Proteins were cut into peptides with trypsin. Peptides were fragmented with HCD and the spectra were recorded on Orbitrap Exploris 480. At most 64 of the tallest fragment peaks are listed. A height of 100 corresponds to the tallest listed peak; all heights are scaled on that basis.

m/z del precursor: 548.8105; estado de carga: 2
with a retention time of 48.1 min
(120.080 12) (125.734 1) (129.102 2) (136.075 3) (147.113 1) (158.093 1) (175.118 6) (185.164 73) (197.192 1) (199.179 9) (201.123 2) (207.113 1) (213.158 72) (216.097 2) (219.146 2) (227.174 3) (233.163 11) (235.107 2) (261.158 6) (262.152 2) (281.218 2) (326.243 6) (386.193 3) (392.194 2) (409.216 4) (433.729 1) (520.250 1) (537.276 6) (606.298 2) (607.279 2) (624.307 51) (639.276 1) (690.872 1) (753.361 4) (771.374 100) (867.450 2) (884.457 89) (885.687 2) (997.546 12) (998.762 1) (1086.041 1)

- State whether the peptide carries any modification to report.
  The answer is no.

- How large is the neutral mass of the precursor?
  M = (m/z − 1.00728) × 2 = 1095.606 Da.

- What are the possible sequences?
    VLIFSQFSR, 99%

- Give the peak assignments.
  y6 = 771.374; y7 = 884.457; a2 = 185.164; b2 = 213.158; y5 = 624.307; imm F = 120.080; y8 = 997.546; int(IF-CO) = 233.163; int(LI-CO) = 199.179; y1 = 175.118; int(IF) = 261.158; y4 = 537.276; b3 = 326.243; y3 = 409.216; y6-H2O = 753.361; int(LI) = 227.174; y6++ = 386.193; int(FS) = 235.107; y2 = 262.152; y5-NH3 = 607.279; int(SQ) = 216.097; y3-NH3 = 392.194; y5-H2O = 606.298; y4-NH3 = 520.250; y1-NH3 = 158.093; y7-H2O++ = 433.729; int(FS-CO) = 207.113

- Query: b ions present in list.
  b2 and b3.

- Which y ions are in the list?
  y1, y2, y3, y4, y5, y6, y7 and y8.